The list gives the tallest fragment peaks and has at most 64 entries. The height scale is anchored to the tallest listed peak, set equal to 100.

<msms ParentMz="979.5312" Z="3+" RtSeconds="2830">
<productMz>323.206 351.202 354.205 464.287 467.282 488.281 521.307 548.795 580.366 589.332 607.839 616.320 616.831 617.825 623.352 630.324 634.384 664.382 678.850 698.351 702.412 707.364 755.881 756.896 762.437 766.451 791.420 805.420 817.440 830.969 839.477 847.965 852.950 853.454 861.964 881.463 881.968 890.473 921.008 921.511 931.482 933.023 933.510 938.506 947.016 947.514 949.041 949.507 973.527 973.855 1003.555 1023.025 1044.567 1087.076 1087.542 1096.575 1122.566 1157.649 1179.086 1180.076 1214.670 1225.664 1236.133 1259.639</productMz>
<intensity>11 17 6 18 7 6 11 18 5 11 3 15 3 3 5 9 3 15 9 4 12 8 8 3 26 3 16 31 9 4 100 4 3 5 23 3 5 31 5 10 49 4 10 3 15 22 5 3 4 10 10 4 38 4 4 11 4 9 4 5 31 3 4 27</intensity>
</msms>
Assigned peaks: int PGPV (351.202), int PGPVL (464.287), y4 (488.281), int PGPVLG (521.307), b10++ (548.795), y5 (589.332), y11++ (607.839), b6 (623.352), b11++ (630.324), y12++ (664.382), b12++ (678.850), b13-H2O++ (698.351), y6 (702.412), b13++ (707.364), b14++ (755.881), y14++ (762.437), b15++ (805.420), y7 (817.440), y16-NH3++ (830.969), y16++ (839.477), b16-H2O++ (852.950), b16-NH3++ (853.454), b16++ (861.964), b17-H2O++ (881.463), b17-NH3++ (881.968), b17++ (890.473), y17++ (921.008), a9 (921.511), y8 (931.482), b18-NH3++ (938.506), b18++ (947.016), b18++ iso1 (947.514), b9 (949.507), precursor-H2O+++ (973.527), precursor-NH3+++ (973.855), b19++ (1003.555), y9 (1044.567), b10 (1096.575), y10 (1157.649), y11 (1214.670), b11 (1259.639)
Leading candidate: TVLTAHPTQFYPGPVLGIINDLTEAIR (high)
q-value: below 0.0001

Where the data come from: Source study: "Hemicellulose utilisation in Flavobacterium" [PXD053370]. Sample organism: Flavobacterium sp. F52. Protease used: trypsin. Acquired on Orbitrap Fusion.